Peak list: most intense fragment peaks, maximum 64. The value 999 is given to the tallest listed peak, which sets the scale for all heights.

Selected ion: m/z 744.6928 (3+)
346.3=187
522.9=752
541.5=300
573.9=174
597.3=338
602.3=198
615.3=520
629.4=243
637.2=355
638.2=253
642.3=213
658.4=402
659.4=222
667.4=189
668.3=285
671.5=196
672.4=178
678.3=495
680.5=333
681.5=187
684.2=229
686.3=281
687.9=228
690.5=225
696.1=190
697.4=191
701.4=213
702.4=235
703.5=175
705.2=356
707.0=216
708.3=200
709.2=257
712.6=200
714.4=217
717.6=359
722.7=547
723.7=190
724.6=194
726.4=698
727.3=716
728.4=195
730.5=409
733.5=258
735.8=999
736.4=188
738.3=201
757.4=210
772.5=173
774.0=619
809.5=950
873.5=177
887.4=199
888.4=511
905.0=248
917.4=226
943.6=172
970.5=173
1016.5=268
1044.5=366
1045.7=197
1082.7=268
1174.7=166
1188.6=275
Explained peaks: 346.3: y4 | 705.2: y7 | 1044.5: y10 | 522.9: y10^2+ | 658.4: y13^2+ | 738.3: y14^2+ | 774.0: y15^2+ | 809.5: y16^2+ | 615.3: b6 | 686.3: b7 | 757.4: b8 | 917.4: b9 | 1188.6: b12 | 887.4: b17^2+ | 668.3: b7-H2O
Best hit: SVDEAIAAC[Carbamidomethyl]GDVPEIM[Oxidation]VIGGGR (0.90)
Molecular formula: C92H154N26O34S2 | Theoretical neutral mass: 2231.0562 Da | Precursor mass error: +0.2 ppm | Matched intensity: 30% | Protein's organism: Escherichia coli | Order taken from the database: S1-I6, G10-V12, P13-I15, M16-V17, G19-R22

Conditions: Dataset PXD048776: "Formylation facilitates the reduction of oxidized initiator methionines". In terms of species, the sample is from Escherichia coli. Experimental condition: method: C18 nanoLC, Orbitrap Fusion Lumos, positive mode, DDA CID. Cleaved with trypsin. The data were collected using CID fragmentation. MS2 resolution: low (0.5 m/z tolerance).